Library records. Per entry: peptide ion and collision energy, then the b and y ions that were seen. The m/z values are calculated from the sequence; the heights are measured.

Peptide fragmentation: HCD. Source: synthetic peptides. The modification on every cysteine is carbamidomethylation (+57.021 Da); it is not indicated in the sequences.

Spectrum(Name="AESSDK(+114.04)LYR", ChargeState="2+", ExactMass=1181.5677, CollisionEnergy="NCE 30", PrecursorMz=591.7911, mz_values=[175.119, 201.087, 288.119, 338.182, 404.719, 448.235, 451.266, 491.751, 556.273, 693.404, 808.431, 845.400, 895.463, 982.495, 1111.538], intensity_values=[0.22, 0.53, 0.09, 0.27, 0.03, 0.07, 0.22, 0.30, 0.08, 0.27, 0.36, 0.04, 0.34, 1.00, 0.06], ann=["y1", "b2", "b3", "y2", "y5^2", "y6^2", "y3", "y7^2", "y8^2", "y4", "y5", "b7", "y6", "y7", "y8"])

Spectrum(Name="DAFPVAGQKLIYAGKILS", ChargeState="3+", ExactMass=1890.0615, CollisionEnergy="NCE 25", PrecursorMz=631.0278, mz_values=[106.050, 187.071, 219.134, 334.140, 376.221, 431.193, 432.763, 457.740, 514.282, 517.334, 570.824, 588.372, 601.298, 645.893, 681.411, 687.874, 730.945, 751.435, 779.472, 836.975, 853.006, 864.519, 914.473, 1027.557, 1140.641], intensity_values=[0.03, 0.11, 0.02, 0.15, 0.04, 0.02, 0.01, 0.02, 0.04, 0.07, 0.02, 0.07, 0.02, 0.06, 0.15, 0.02, 0.07, 0.17, 1.00, 0.02, 0.09, 0.03, 0.02, 0.05, 0.02], ann=["y1", "b2", "y2", "b3", "y7^2", "b4", "y8^2", "b9^2", "b10^2", "y5", "b11^2", "y6", "b6", "y12^2", "y13^2", "b13^2", "y14^2", "y7", "y15^2", "b16^2", "y16^2", "y8", "b9", "b10", "b11"])

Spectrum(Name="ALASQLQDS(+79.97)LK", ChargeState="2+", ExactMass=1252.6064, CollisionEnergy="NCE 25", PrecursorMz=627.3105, mz_values=[147.113, 185.128, 256.166, 260.197, 343.198, 427.195, 456.215, 471.256, 499.731, 535.250, 542.222, 584.340, 591.792, 670.281, 712.399, 783.365, 827.426, 911.423, 998.455, 1069.493], intensity_values=[0.06, 0.70, 0.32, 0.03, 0.10, 0.08, 0.06, 0.11, 0.10, 0.38, 0.14, 0.09, 0.14, 0.12, 0.03, 0.46, 0.04, 0.10, 0.74, 1.00], ann=["y1", "b2", "b3", "y2", "b4", "y3", "y7^2", "b5", "y8^2", "y9^2", "y4", "b6", "y10^2", "y5", "b7", "y6", "b8", "y7", "y8", "y9"])

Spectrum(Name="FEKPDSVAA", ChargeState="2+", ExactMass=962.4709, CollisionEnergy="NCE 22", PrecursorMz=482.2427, mz_values=[161.092, 260.160, 277.118, 352.666, 402.200, 405.213, 437.719, 559.272, 617.293, 687.367, 704.325, 803.393, 816.410, 874.430], intensity_values=[0.69, 0.01, 0.14, 0.01, 0.25, 0.03, 0.55, 0.05, 0.03, 0.21, 0.14, 1.00, 0.05, 0.20], ann=["y2", "y3", "b2", "b6^2", "b7^2", "b3", "b8^2", "y6", "b5", "y7", "b6", "b7", "y8", "b8"])

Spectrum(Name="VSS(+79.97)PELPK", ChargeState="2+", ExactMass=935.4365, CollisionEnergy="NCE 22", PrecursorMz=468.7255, mz_values=[147.113, 187.108, 244.166, 292.176, 354.106, 357.250, 375.675, 419.191, 486.292, 580.201, 583.345, 693.286, 750.343, 837.375], intensity_values=[0.04, 0.36, 0.45, 0.04, 0.16, 0.12, 0.01, 0.30, 0.04, 0.07, 0.55, 0.10, 0.53, 1.00], ann=["y1", "b2", "y2", "y5^2", "b3", "y3", "y6^2", "y7^2", "y4", "b5", "y5", "b6", "y6", "y7"])

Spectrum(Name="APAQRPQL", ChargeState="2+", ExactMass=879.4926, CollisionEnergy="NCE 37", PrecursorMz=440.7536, mz_values=[132.102, 169.097, 240.134, 260.160, 357.213, 405.235, 513.314, 524.294, 641.373, 712.410, 809.463], intensity_values=[0.02, 0.18, 0.02, 0.02, 0.15, 0.10, 0.10, 0.01, 0.39, 1.00, 0.14], ann=["y1", "b2", "b3", "y2", "y3", "y7^2", "y4", "b5", "y5", "y6", "y7"])

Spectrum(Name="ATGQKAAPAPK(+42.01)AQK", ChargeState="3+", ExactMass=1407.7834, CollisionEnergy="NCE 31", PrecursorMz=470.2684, mz_values=[147.113, 173.092, 275.171, 279.156, 307.187, 314.674, 346.208, 358.172, 363.201, 391.232, 486.267, 516.314, 526.317, 557.304, 613.367, 618.857, 628.341, 669.380, 684.404, 725.394, 781.457, 796.431, 852.494, 923.531, 1051.626], intensity_values=[0.05, 0.12, 0.02, 0.02, 0.32, 0.03, 0.13, 0.03, 0.09, 0.13, 0.05, 0.10, 0.04, 0.13, 1.00, 0.06, 0.39, 0.04, 0.11, 0.03, 0.26, 0.07, 0.07, 0.07, 0.01], ann=["y1", "b2", "y2", "b6^2", "y5^2", "b7^2", "y3", "b4", "b8^2", "y7^2", "b5", "y4", "y10^2", "b6", "y5", "y12^2", "b7", "y13^2", "y6", "b8", "y7", "b9", "y8", "y9", "y10"])

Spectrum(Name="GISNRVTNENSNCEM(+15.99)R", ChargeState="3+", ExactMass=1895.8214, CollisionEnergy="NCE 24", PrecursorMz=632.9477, mz_values=[171.113, 175.119, 258.145, 306.117, 322.154, 363.139, 406.655, 421.728, 451.197, 463.676, 486.249, 528.198, 528.289, 543.270, 585.219, 586.786, 611.228, 635.743, 723.823, 725.271, 728.405, 763.328, 788.344, 812.303, 820.349, 842.448, 863.865, 926.345, 971.490, 1055.388, 1085.533, 1172.565], intensity_values=[0.19, 0.08, 0.02, 0.04, 0.05, 0.05, 0.09, 0.02, 0.13, 0.06, 0.15, 0.03, 0.06, 0.11, 0.03, 0.14, 0.20, 0.05, 0.03, 0.33, 0.14, 0.03, 0.03, 0.37, 0.08, 0.12, 1.00, 0.16, 0.18, 0.03, 0.11, 0.03], ann=["b2", "y1", "b3", "y4^2", "y2", "y5^2", "y6^2", "b8^2", "y3", "y7^2", "b9^2", "y8^2", "b5", "b10^2", "y9^2", "b11^2", "y4", "y10^2", "b13^2", "y5", "b7", "y12^2", "b14^2", "y6", "y13^2", "b8", "y14^2", "y7", "b9", "y8", "b10", "b11"])

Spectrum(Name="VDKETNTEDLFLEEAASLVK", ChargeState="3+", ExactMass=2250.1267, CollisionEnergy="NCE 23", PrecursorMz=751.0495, mz_values=[147.113, 215.103, 246.181, 343.198, 359.265, 423.732, 446.297, 459.214, 480.274, 516.728, 517.334, 553.808, 573.270, 588.372, 610.350, 646.804, 687.331, 703.346, 717.414, 767.867, 832.388, 846.457, 867.907, 917.421, 946.942, 959.541, 1003.484, 1032.448, 1053.018, 1106.609, 1145.532, 1292.600, 1334.720, 1405.685], intensity_values=[0.27, 0.02, 0.20, 0.02, 0.11, 0.08, 0.34, 0.07, 0.21, 0.16, 0.38, 0.11, 0.27, 0.45, 0.02, 0.32, 0.07, 0.25, 0.56, 0.23, 0.22, 1.00, 0.12, 0.04, 0.06, 0.67, 0.10, 0.13, 0.08, 0.25, 0.25, 0.25, 0.04, 0.03], ann=["y1", "b2", "y2", "b3", "y3", "y8^2", "y4", "b8^2", "y9^2", "b9^2", "y5", "y10^2", "b10^2", "y6", "y11^2", "b11^2", "b6", "b12^2", "y7", "b13^2", "b14^2", "y8", "b15^2", "b8", "b17^2", "y9", "b18^2", "b9", "b19^2", "y10", "b10", "b11", "y12", "b12"])